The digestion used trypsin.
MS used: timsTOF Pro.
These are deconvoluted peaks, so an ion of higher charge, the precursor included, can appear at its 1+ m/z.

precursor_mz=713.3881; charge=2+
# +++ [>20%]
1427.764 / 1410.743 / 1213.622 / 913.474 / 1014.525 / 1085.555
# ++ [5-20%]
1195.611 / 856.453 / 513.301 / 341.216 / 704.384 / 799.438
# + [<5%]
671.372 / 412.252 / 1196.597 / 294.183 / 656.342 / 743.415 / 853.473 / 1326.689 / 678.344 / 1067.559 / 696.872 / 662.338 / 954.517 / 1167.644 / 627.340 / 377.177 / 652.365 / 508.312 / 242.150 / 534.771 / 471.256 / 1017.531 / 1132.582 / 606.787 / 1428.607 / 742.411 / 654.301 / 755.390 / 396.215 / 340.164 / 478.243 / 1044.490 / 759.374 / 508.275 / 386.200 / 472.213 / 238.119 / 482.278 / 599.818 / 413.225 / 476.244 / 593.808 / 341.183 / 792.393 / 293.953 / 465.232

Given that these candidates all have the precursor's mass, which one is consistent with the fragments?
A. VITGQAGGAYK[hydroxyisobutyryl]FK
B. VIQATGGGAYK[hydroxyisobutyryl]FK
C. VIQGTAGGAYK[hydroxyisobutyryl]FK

VIQATGGGAYK[hydroxyisobutyryl]FK, labeled B.

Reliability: 0.90
What each peak is:
- int. IQ, 242.150
- y2, 294.183
- b3, 341.216
- b4, 412.252
- y3, 508.312
- b5, 513.301
- y10-NH3++, 534.771
- b7, 627.340
- y4, 671.372
- parent-H2O++, 704.384
- y5, 742.411
- b9, 755.390
- y6, 799.438
- y7, 856.453
- y8, 913.474
- y9, 1014.525
- y10-H2O, 1067.559
- y10, 1085.555
- b11, 1132.582
- y11-H2O, 1195.611
- y11-NH3, 1196.597
- y11, 1213.622
- y12, 1326.689